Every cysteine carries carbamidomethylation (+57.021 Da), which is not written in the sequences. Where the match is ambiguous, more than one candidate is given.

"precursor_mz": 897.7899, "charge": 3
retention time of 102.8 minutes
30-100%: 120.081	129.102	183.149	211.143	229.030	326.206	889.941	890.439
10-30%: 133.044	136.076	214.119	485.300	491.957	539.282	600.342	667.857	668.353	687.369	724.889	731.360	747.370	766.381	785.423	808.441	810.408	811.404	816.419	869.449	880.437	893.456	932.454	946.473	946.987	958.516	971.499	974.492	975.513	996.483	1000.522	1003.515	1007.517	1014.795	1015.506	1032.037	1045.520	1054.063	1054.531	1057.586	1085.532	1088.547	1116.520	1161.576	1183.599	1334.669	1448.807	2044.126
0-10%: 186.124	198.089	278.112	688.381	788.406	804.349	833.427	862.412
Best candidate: KVEKDSTGLVNYLTDDLNTCVPLP (fairly confident, 90%)
PTMs: only the fixed ones | Elemental formula: C117H191N29O41S | Theoretical neutral mass: 2690.3473 Da | Intensity explained: 37% | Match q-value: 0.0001 | From protein: Ankyrin-2 (ANK2, Q01484) | Residues: 1628-1651 | Precursor neutral mass: 2690.348 Da | Residues whose order the peaks leave open: K1-K4, G8-L9, N11-Y12, L13-D16, T19-V21, P22-P24
Assignments: 211.14 b2-NH3, 326.21 y3, 890.44 b16^2 M+1, 889.94 b16^2, 946.47 b17^2, 1057.59 b10, 136.08 immonium Y, 1045.52 b19-NH3^2, 1183.60 b21^2, 133.04 immonium C(cam), 1334.67 b12, 668.35 y6-H2O, 958.52 b9, 1003.52 b18^2, 667.86 b12^2, 687.37 b6, 600.34 b5, 485.30 b4, 788.41 b7

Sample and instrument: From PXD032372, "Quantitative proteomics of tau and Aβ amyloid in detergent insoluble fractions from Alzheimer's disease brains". Derived from Homo sapiens. Conditions of this sample: material: frontal cortex; clinical group: Alzheimer's disease. The sample was digested using Lys-N. The spectra come from Orbitrap Eclipse, and fragmentation was by HCD.